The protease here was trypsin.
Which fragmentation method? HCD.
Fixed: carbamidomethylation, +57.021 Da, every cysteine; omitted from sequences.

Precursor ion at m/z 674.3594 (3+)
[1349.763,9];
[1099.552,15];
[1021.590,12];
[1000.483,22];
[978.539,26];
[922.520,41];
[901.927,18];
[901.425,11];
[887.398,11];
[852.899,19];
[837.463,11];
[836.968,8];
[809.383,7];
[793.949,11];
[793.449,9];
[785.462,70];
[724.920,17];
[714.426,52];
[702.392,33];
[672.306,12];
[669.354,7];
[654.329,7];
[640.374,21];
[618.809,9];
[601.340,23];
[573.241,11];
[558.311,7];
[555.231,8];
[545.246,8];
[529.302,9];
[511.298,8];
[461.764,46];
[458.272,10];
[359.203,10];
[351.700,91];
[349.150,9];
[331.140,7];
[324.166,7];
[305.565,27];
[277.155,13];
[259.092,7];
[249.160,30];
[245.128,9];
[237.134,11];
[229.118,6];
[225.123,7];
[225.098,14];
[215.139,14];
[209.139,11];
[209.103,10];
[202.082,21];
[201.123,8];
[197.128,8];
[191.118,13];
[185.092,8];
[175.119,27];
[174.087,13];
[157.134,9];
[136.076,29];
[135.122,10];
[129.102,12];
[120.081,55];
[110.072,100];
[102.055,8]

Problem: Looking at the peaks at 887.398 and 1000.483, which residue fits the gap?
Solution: The difference is 113.085, which corresponds to leucine or isoleucine (L/I), residue mass 113.084.

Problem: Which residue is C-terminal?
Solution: That is arginine (R).

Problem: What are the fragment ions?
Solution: 175.119: y1 | 601.340: y5 | 714.426: y6 | 785.462: y7 | 922.520: y8 | 461.764: y8++ | 1021.590: y9 | 511.298: y9++ | 1349.763: y13 | 724.920: y14++ | 793.449: y15++ | 836.968: y16++ | 558.311: y16+++ | 202.082: b2 | 349.150: b3 | 573.241: b5 | 672.306: b6 | 887.398: b9 | 1000.483: b10 | 1099.552: b11 | 618.809: b12++ | 654.329: b13++ | 331.140: b3-H2O | 555.231: b5-H2O | 174.087: a2 | 545.246: a5 | 209.103: internal-HA | 209.139: internal-HV-CO | 225.098: internal-SH | 237.134: internal-HV | 324.166: internal-SHV | 110.072: imm(H) | 120.081: imm(F) | 793.949: y15++ isotope | 837.463: y16++ isotope

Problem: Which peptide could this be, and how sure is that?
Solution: NSFSHVGTGIVHAINNVVR 0.99